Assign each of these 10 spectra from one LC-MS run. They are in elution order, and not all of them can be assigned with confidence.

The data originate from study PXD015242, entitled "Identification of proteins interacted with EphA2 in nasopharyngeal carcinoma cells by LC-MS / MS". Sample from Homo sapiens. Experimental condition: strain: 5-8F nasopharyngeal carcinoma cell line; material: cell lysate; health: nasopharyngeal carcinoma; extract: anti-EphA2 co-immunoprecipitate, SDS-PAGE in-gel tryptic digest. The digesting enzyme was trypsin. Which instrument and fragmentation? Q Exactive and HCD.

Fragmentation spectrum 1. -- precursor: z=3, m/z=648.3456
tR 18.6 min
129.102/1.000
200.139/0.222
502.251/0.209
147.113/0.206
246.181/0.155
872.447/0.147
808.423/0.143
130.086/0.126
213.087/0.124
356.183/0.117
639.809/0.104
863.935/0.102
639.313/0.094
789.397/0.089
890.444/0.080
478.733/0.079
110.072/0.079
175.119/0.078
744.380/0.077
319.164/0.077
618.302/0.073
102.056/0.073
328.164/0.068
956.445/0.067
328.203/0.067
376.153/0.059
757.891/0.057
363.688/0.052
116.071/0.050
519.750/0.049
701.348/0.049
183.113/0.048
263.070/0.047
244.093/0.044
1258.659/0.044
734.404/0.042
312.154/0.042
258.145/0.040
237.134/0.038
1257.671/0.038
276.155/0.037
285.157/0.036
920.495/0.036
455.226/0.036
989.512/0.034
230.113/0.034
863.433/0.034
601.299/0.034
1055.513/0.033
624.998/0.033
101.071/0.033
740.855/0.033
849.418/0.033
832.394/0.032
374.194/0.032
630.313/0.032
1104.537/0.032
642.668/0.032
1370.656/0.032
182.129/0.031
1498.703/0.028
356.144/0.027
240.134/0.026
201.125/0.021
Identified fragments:
ion	m/z
Q immonium	101.07
E immonium	102.06
y1-H2O	129.10
y1-NH3	130.09
y1	147.11
b2-H2O	182.13
b2-NH3	183.11
b2	200.14
y2	246.18
b3	328.20
prec-NH3^3	642.67
y12^2	701.35
y13^2	757.89
y14^2	808.42
b15^2	849.42
y15-H2O^2	863.43
y15-NH3^2	863.94
y15^2	872.45
b16-NH3^2	890.44
y11	1258.66
Best match: AKQTLE[+14.0157]NERGELANEVK
Match probability: 20%
Next best: AKQTLENE[+14.0157]RGELANEVK 5%; AKQTLENERGE[+14.0157]LANEVK 5%; AKQTLENERGELANE[+14.0157]VK 5%; another sequence or form 65%
Same sequence; the site is what is uncertain.

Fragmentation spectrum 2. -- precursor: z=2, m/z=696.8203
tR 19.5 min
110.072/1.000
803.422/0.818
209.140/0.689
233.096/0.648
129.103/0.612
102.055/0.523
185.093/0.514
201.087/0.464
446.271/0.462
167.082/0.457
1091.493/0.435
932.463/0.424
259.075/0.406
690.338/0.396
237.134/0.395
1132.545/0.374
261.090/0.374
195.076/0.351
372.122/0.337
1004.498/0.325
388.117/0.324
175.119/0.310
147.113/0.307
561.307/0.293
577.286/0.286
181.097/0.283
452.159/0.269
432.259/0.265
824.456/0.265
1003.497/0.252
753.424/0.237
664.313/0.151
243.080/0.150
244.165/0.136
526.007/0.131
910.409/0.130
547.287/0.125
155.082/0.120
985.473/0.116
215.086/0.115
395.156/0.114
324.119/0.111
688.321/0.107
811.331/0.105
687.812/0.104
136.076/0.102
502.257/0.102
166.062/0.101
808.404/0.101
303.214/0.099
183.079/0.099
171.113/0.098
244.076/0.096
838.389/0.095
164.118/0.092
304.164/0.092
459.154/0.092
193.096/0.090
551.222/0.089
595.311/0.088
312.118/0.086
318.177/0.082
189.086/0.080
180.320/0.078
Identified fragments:
ion	m/z
a1	102.06
y1-H2O	129.10
y1	147.11
a2	233.10
b2-H2O	243.08
b2	261.09
y2	303.21
b3-H2O	372.12
y3	446.27
y8^2	502.26
y4	561.31
prec-H2O^2	687.81
y5	690.34
y6	803.42
y7	932.46
y8	1003.50
y9	1132.55
Best match: EMEAELEDE[+14.0157]RK
Match probability: 55%
Next best: EMEAELE[+14.0157]DERK 25%; EMEAELED[+14.0157]ERK 5%; another sequence or form 15%
Same sequence; the site is what is uncertain.

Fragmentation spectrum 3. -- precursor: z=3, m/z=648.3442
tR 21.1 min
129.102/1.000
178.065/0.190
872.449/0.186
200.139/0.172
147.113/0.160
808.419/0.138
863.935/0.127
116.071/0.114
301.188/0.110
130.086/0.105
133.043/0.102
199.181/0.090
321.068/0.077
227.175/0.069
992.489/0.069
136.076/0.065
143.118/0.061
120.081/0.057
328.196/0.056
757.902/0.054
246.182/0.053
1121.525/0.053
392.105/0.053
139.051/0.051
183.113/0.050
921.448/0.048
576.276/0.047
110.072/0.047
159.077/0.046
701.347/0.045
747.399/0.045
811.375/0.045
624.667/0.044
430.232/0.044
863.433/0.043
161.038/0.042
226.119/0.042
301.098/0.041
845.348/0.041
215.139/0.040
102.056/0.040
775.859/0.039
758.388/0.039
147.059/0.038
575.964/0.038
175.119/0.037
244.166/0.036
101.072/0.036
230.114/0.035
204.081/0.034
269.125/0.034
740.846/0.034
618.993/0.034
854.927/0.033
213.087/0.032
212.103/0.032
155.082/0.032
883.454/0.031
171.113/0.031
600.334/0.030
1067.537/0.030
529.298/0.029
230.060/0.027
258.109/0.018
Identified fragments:
ion	m/z
Q immonium	101.07
E immonium	102.06
y1-H2O	129.10
y1-NH3	130.09
y1	147.11
b2-NH3	183.11
b2	200.14
y2	246.18
b3	328.20
y8^2	430.23
y16^3	624.67
y12^2	701.35
y13^2	757.90
y14^2	808.42
y15-NH3^2	863.94
y15^2	872.45
Best match: AKQTLE[+14.0157]NERGELANEVK
Match probability: 10%
Next best: AKQTLENE[+14.0157]RGELANEVK 10%; AKQTLENERGELANE[+14.0157]VK 10%; AKQTLENERGE[+14.0157]LANEVK 10%; another sequence or form 60%
Same sequence; the site is what is uncertain.

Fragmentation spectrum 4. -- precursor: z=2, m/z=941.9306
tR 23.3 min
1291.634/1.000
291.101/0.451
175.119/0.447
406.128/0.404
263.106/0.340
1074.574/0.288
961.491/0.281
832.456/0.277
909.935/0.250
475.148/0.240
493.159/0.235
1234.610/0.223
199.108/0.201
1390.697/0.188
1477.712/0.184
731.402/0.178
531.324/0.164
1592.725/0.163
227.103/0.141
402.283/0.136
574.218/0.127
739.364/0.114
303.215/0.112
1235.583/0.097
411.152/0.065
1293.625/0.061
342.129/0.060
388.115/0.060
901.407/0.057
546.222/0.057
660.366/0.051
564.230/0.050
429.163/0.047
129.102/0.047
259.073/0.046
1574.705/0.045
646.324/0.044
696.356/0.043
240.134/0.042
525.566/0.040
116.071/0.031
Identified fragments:
ion	m/z
y1	175.12
b2-CH4SO	227.10
a2	263.11
b2	291.10
y2	303.22
b3-CH4SO	342.13
b3-H2O	388.12
y3	402.28
b3	406.13
b4-CH4SO	429.16
b4-H2O	475.15
b4	493.16
y4	531.32
b5-H2O	574.22
y11^2	646.32
y5	660.37
y6	731.40
y13^2	739.36
y7	832.46
prec-CH4SO^2	909.94
y8	961.49
y9	1074.57
y10	1234.61
y11	1291.63
y12	1390.70
y13	1477.71
Best match: M[+15.9949]E[+14.0157]DSVGC[+57.0215]LETAEEVKR
Match probability: 90%
Backbone bonds with an ion: 14 of 15

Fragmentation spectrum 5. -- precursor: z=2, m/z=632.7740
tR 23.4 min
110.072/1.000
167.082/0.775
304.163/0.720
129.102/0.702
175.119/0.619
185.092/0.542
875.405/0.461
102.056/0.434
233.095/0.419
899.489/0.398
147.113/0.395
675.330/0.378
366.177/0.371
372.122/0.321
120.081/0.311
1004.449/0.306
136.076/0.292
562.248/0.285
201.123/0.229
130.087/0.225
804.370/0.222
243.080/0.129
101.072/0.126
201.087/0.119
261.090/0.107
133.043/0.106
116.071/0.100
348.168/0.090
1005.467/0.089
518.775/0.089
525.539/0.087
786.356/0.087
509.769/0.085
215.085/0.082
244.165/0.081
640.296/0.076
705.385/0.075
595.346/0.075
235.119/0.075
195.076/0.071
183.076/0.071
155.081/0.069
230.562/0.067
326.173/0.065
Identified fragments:
ion	m/z
a1	102.06
y1	175.12
a2	233.10
b2-H2O	243.08
b2	261.09
y2	304.16
b3-H2O	372.12
y4	562.25
y5	675.33
y6-H2O	786.36
y6	804.37
y7	875.41
y8	1004.45
Best match: EMEAELE[+14.0157]DER
Match probability: 65%
Next best: EMEAELED[+14.0157]ER 25%
Same sequence; the site is what is uncertain.

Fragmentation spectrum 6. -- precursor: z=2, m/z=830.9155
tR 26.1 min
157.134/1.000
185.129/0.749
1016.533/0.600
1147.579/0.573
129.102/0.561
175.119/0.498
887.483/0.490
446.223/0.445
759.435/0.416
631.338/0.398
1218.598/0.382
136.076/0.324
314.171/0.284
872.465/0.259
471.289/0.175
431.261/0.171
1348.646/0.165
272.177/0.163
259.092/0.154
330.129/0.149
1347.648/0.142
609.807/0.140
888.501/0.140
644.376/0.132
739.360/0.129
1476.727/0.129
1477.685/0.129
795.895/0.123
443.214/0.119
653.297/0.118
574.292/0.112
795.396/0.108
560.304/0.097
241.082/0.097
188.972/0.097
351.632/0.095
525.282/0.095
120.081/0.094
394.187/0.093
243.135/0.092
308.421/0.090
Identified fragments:
ion	m/z
a2	157.13
y1	175.12
b2	185.13
internal EE-H2O	241.08
internal LE	243.14
internal EE	259.09
b3	314.17
internal EEA	330.13
y3	431.26
b4	443.21
y4	560.30
y9^2	574.29
y10^2	609.81
y5	631.34
y6	759.44
y13^2	795.40
y13^2 isotope	795.90
y7	887.48
y8	1016.53
y9	1147.58
y10	1218.60
y11	1347.65
y11 isotope	1348.65
Best match: ALEEAMEQKAELE[+14.0157]R
Match probability: 85%
Next best: another sequence or form 15%
Backbone bonds with an ion: 12 of 13

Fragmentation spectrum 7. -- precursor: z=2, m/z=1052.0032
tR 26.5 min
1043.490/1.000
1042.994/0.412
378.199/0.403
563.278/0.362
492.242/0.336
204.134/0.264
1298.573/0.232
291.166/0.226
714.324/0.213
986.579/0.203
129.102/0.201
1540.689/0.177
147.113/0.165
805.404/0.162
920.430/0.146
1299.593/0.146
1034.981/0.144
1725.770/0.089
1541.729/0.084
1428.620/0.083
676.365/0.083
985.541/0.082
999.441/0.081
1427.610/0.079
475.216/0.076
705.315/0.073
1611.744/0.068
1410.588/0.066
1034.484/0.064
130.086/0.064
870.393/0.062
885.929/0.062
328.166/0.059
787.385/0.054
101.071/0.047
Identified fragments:
ion	m/z
a1	101.07
y1-H2O	129.10
y1-NH3	130.09
y1	147.11
y2	204.13
y3	291.17
b3	328.17
y4	378.20
y5-NH3	475.22
y5	492.24
y6	563.28
y7	676.37
b12-H2O^2	705.32
b12^2	714.32
y8-H2O	787.39
y8	805.40
b7	870.39
y9	920.43
b8	999.44
prec-H2O^2	1042.99
prec-NH3^2	1043.49
b11	1298.57
b12-NH3	1410.59
b14	1611.74
b15	1725.77
Best match: QAQQE[+14.0157]RDELADEIANSSGK
Match probability: 45%
Next best: QAQQERDE[+14.0157]LADEIANSSGK 20%; QAQQERD[+14.0157]ELADEIANSSGK 15%; QAQQER[+14.0157]DELADEIANSSGK 10%
Same sequence; the site is what is uncertain.

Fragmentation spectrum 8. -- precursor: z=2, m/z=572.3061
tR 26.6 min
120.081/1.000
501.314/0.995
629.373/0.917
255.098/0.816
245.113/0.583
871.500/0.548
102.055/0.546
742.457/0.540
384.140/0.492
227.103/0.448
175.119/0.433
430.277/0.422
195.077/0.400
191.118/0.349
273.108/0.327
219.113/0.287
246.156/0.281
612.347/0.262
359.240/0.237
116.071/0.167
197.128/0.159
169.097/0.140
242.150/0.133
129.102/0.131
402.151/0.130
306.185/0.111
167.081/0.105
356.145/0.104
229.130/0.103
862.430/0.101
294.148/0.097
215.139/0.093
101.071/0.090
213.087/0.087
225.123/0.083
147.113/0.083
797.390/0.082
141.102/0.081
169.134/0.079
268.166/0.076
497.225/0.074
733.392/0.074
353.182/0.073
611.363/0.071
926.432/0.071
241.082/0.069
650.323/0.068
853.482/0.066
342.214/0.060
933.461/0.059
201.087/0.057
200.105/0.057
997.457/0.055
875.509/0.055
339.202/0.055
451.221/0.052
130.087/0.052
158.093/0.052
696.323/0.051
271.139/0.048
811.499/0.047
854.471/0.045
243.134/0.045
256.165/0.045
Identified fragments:
ion	m/z
Q immonium	101.07
a1	102.06
y1-NH3	158.09
y1	175.12
internal QA	200.11
internal EL-CO	215.14
internal EL-H2O	225.12
y2-NH3	229.13
internal LQ	242.15
internal EL	243.13
a2	245.11
y2	246.16
b2-H2O	255.10
internal AAL	256.17
internal QAA	271.14
b2	273.11
y3-NH3	342.21
y3	359.24
b3-H2O	384.14
b3	402.15
y4	430.28
b4-H2O	497.23
y5	501.31
y6-NH3	612.35
y6	629.37
b6-H2O	696.32
y7	742.46
y8-H2O	853.48
y8-NH3	854.47
y8	871.50
Best match: EE[+14.0157]ELQAALAR
Match probability: 45%
Next best: E[+14.0157]EELQAALAR 45%
Same sequence; the site is what is uncertain.

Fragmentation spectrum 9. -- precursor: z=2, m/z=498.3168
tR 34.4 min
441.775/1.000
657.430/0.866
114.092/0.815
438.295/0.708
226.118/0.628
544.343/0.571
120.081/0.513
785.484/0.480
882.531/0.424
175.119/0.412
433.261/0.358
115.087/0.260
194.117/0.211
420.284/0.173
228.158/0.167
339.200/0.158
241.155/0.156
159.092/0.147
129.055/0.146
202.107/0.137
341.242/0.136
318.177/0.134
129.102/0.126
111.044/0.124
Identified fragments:
ion	m/z
y1	175.12
internal PQ	226.12
y2	318.18
b3	339.20
y7-NH3^2	433.26
y7^2	441.78
y4	544.34
y5	657.43
y6	785.48
y7	882.53
Best match: IPQLLLE[+14.0157]R
Match probability: 90%
Backbone bonds with an ion: 6 of 7

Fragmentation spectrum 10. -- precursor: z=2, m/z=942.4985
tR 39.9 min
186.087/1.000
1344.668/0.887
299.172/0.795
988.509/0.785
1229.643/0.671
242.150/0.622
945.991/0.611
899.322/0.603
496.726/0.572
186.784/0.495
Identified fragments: none
Best match: no peptide assigned